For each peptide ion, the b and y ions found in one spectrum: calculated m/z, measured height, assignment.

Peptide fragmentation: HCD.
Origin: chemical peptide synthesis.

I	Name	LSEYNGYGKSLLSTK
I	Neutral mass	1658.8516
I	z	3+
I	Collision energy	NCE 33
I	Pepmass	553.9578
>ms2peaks
147.11, 22 [y1]
201.12, 32 [b2]
248.16, 23 [y2]
330.17, 2 [b3]
335.19, 37 [y3]
417.26, 2 [y8^2]
448.28, 15 [y4]
498.79, 5 [y9^2]
527.30, 17 [y10^2]
561.36, 8 [y5]
584.32, 35 [y11^2]
648.39, 28 [y6]
665.85, 58 [y12^2]
730.38, 44 [y13^2]
757.38, 2 [b14^2]
773.89, 100 [y14^2]
776.49, 6 [y7]
833.51, 39 [y8]
996.57, 12 [y9]
1053.59, 24 [y10]
1099.51, 3 [b10]
1167.64, 15 [y11]
1212.59, 3 [b11]
1330.70, 4 [y12]

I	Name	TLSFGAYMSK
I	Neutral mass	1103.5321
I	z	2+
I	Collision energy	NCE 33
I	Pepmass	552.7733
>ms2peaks
147.11, 10 [y1]
215.14, 40 [b2]
234.14, 18 [y2]
302.17, 6 [b3]
365.19, 22 [y3]
402.19, 1 [y7^2]
528.25, 19 [y4]
599.29, 8 [y5]
656.31, 43 [y6]
803.38, 21 [y7]
890.41, 100 [y8]
1003.49, 2 [y9]

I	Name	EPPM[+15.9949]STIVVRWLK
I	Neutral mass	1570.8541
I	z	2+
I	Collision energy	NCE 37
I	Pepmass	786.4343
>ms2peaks
147.11, 40 [y1]
227.10, 15 [b2]
260.20, 14 [y2]
602.38, 38 [y4]
673.39, 19 [y11^2]
701.45, 49 [y5]
721.91, 19 [y12^2]
800.51, 70 [y6]
913.60, 67 [y7]
1014.65, 54 [y8]
1101.68, 100 [y9]
1345.77, 23 [y11]